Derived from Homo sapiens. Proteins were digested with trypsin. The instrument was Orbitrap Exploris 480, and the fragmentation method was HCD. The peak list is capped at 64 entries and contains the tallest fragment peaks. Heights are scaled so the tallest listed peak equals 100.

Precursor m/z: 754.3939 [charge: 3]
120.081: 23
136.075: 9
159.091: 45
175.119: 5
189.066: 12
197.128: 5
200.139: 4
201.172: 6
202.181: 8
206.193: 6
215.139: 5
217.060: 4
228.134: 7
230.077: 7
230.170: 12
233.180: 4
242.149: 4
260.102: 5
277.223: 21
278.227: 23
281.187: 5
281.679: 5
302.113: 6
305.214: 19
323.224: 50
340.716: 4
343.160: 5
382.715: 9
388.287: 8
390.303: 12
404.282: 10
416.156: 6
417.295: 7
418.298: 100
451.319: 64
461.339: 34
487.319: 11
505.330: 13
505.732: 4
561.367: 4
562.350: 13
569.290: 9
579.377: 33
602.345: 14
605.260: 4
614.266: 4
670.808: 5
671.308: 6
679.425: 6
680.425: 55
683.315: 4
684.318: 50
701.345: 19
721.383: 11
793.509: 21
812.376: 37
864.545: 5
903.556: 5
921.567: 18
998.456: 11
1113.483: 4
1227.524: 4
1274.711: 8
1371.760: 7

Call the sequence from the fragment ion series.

Given a precursor m/z of 754.3939 and a charge of 3+, the neutral mass equals 2260.160 Da.

y series (read from the C-terminus; start 19.018, water plus a proton):
y1 451.319: +432.301 = K(+304.21)
y2 579.377: +128.058 = Q
y3 680.425: +101.048 = T
y4 793.509: +113.084 = L/I
y5 864.545: +71.036 = A
y6 921.567: +57.022 = G
The gap from the last y ion to the whole peptide (MH+) is 1339.60, which corresponds to a gap, left open

Series: b; read from: N-terminus; start: a proton (1.007):
b1 418.298: +417.291 = L/I with the terminal +304.21
b2 569.290: +150.992 = C(+47.98)
b3 684.318: +115.028 = D
b4 812.376: +128.058 = Q
b5 998.456: +186.080 = W
b6 1113.483: +115.027 = D
b7 1227.524: +114.041 = N

b 1227.524 plus y 921.567 differs from the neutral mass plus two protons by 113.08 = L/I

The assignment is [TMTpro]-IC[Trioxidation]DQWDNLGALTQK[TMTpro], and calculation gives its mass as 2260.165 Da. The steps do not tell L from I, so the letters chosen there are not shown by the ladders.

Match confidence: 90%
Annotation: 159.091 [Imm-W] | 197.128 [int(LT-H2O)] | 200.139 [int(NL-CO)] | 215.139 [int(LT)] | 228.134 [int(NL)] | 230.077 [int(DN)] | 242.149 [int(LGA)] | 281.679 [y2-NH3++] | 302.113 [int(WD)] | 305.214 [whole tag] | 340.716 [y3++] | 343.160 [int(DNL)] | 390.303 [a1] | 416.156 [int(WDN)] | 418.298 [b1] | 451.319 [y1] | 561.367 [y2-H2O] | 562.350 [y2-NH3] | 569.290 [b2] | 579.377 [y2] | 680.425 [y3] | 684.318 [b3] | 793.509 [y4] | 812.376 [b4] | 864.545 [y5] | 903.556 [y6-H2O] | 921.567 [y6] | 998.456 [b5] | 1113.483 [b6] | 1227.524 [b7]